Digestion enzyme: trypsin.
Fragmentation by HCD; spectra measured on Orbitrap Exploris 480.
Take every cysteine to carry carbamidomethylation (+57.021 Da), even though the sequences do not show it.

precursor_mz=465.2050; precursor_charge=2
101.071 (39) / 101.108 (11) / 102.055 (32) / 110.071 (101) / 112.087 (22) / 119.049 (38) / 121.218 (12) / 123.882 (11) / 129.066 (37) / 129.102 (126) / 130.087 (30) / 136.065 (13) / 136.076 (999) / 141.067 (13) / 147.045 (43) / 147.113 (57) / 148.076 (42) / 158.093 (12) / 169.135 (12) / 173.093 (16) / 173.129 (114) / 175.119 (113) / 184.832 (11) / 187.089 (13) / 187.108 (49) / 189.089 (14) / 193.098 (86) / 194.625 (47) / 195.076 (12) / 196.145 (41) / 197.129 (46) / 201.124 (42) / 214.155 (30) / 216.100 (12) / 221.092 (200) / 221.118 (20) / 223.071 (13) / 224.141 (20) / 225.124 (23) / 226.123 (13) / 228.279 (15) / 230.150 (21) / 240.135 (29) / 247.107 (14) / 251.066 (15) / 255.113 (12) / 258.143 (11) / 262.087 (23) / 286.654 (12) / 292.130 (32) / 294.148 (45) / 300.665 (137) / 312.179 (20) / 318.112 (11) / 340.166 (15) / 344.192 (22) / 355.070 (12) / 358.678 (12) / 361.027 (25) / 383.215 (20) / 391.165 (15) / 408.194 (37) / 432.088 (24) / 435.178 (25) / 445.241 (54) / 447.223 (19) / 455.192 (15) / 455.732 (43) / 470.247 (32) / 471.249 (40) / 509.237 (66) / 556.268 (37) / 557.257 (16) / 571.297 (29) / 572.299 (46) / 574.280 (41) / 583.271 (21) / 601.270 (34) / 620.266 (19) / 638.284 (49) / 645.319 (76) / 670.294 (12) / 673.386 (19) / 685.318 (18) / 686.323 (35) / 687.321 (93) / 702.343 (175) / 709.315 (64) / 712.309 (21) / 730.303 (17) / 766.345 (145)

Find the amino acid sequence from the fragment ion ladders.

The precursor at m/z 465.2050 with charge 2+ has a neutral mass of 928.395 Da.

Starting from water plus a proton (19.018), the y series reads from the C-terminus:
y1 147.113: +128.095 = K
y2 294.148: +147.035 = M(+15.99)
y3 408.194: +114.046 = N
y4 509.237: +101.043 = T
y5 638.284: +129.047 = E
y6 709.315: +71.031 = A
y7 766.345: +57.030 = G
Last y ion to whole peptide (MH+): 163.06 = Y

Starting from a proton (1.007), the b series reads from the N-terminus:
b2 221.092: +220.085 = possibly G + Y (order not shown)
b3 292.130: +71.038 = A

The peptide matched here is YGAETNM(ox)K; its mass is calculated as 928.396 Da.

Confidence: firm
Peak assignments:
136.08: imm. Y
221.09: b2
702.34: y7-CH4SO
766.35: y7
129.10: y1-H2O
193.10: a2
645.32: y6-CH4SO
509.24: y4
709.32: y6
147.11: y1
445.24: y4-CH4SO
638.28: y5
294.15: y2
574.28: y5-CH4SO
101.07: int(GA-CO)
408.19: y3
129.07: int(GA)
292.13: b3
102.06: imm. E
130.09: y1-NH3
262.09: int(NM(ox))
344.19: y3-CH4SO
230.15: y2-CH4SO
620.27: y5-H2O
391.17: y3-NH3
216.10: int(TN)
101.11: imm. K